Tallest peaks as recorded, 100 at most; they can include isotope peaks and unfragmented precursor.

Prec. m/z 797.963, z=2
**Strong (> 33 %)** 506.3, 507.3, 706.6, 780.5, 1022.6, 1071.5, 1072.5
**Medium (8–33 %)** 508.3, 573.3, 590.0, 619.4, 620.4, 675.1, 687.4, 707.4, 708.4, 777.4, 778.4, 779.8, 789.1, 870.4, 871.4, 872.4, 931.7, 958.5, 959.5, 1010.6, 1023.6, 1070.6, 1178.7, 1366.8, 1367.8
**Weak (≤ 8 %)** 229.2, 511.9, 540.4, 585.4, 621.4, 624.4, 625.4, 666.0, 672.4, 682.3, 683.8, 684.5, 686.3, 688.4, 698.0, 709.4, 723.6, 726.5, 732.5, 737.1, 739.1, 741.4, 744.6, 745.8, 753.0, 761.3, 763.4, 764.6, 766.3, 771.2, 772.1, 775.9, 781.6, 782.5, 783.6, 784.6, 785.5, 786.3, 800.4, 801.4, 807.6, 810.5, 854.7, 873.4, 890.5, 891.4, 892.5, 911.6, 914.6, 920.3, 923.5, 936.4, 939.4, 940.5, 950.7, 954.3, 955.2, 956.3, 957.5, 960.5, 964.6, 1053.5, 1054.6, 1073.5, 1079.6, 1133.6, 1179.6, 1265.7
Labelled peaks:
ion	m/z
y6	573.3
b5	585.4
b11(2+)	590.0
y7	672.4
y13-18(2+) or b13-18(2+)	675.1
y8	785.5
precursor-18(2+)	789.1
b7	810.5
b8	923.5
y10	1010.6
b9	1022.6
b9 M+1	1023.6
b10	1079.6
b11	1178.7
b11 M+1	1179.6
b12	1265.7
y13 or b13	1366.8
Top candidate: DLSRLPQLVGVSTPL
P(correct): 98%
Theoretical neutral mass: 1593.9090 Da; Intensity explained: 21%; Organism: Homo sapiens; Specificity: one end was not made by the enzyme; Order taken from the database: D1-L5, P6-Q7, T13-L15

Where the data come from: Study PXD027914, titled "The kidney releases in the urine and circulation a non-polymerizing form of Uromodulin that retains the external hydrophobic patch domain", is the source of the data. The sample was taken from Homo sapiens. The sample: method: Orbitrap Fusion Lumos, chymotrypsin digest, CID. The proteins underwent chymotrypsin digestion. The technique used to fragment the peptides was CID. MS2 resolution: low (0.5 m/z tolerance).